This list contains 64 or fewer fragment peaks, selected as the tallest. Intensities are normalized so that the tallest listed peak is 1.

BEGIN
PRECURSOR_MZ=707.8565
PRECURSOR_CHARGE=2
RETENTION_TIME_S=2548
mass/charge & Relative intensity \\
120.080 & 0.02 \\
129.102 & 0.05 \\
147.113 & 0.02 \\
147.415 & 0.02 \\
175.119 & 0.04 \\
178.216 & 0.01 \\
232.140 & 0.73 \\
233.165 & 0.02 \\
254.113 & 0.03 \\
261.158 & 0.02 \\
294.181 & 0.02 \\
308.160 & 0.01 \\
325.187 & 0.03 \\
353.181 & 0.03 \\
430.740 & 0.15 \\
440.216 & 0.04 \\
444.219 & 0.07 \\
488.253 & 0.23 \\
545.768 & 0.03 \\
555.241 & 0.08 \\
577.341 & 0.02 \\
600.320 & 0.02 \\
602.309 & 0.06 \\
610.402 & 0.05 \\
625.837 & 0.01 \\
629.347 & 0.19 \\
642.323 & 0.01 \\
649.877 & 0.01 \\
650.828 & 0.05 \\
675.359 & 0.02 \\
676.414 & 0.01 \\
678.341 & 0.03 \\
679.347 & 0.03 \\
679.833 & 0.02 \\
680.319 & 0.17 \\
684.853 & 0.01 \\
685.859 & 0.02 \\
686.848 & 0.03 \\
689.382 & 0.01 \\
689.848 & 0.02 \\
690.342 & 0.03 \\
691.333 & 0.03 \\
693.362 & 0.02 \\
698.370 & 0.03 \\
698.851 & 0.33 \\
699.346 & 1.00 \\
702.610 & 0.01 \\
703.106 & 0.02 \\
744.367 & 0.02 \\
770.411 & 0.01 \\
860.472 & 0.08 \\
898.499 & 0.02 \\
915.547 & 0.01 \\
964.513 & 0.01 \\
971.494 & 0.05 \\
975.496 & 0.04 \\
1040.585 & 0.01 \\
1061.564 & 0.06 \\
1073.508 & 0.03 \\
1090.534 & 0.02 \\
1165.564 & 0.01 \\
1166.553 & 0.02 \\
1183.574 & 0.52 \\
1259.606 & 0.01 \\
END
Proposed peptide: NPLDDFLRPDGR
Match probability: 99%
PTMs: none
Chemical formula: C61H95N19O20
Matched intensity: 75%
Cleavages seen: 8 of 11
Residues the ladder does not order: N1-P2, F6-L7, P9-D10
Identified fragments: 120.080 Imm-F; 175.119 y1; 232.140 y2; 233.165 int FL-CO; 261.158 int FL; 308.160 b3-NH3; 325.187 b3; 430.740 y7++; 440.216 b4; 444.219 y4; 488.253 y8++; 545.768 y9++; 555.241 b5; 600.320 y5; 602.309 y10++; 642.323 y11-NH3++; 698.851 precursor-H2O++; 699.346 precursor-NH3++; 860.472 y7; 971.494 b8; 975.496 y8; 1073.508 y9-NH3; 1090.534 y9; 1165.564 b10-H2O; 1166.553 b10-NH3; 1183.574 b10

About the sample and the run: Conditions of this sample: run type: standard. Fragmentation | HCD. Sample: chemically synthesised peptides.